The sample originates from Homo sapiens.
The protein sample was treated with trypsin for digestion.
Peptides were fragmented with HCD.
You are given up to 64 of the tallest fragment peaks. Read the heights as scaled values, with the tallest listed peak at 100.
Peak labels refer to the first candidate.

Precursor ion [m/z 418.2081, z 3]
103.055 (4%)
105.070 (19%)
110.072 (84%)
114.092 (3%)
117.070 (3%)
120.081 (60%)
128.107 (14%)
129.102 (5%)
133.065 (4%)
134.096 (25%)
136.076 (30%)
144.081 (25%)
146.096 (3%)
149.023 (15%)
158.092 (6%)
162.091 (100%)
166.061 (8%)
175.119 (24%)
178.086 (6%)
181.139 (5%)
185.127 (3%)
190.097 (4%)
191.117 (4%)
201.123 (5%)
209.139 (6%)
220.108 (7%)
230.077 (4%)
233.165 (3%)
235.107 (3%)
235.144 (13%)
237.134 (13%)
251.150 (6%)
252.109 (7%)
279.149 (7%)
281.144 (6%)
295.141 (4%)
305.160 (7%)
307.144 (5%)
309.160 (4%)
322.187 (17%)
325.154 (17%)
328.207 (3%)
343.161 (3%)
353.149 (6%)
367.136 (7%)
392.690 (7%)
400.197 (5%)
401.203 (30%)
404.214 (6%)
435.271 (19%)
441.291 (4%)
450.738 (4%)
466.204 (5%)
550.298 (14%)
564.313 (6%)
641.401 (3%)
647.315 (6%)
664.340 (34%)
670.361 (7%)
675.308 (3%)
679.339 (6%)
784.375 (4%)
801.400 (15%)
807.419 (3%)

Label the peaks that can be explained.
imm(H) (110.072), imm(F) (120.081), imm(Y) (136.076), y1-NH3 (158.092), a1 (162.091), y1 (175.119), int. VH-CO (209.139), int. ND (230.077), int. VH (237.134), int. HN (252.109), b4++ (295.141), y2-NH3 (305.160), y2 (322.187), a2 (325.154), b5-H2O++ (343.161), b2 (353.149), int. HND (367.136), y6-NH3++ (392.690), int. YVH (400.197), y6++ (401.203), y3 (435.271), y7++ (450.738), int. VHND (466.204), y4 (550.298), y5-NH3 (647.315), y5 (664.340), y6-NH3 (784.375), y6 (801.400)

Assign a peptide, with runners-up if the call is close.
(ac)-FYVHNDIFR (0.99)

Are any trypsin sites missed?
Zero.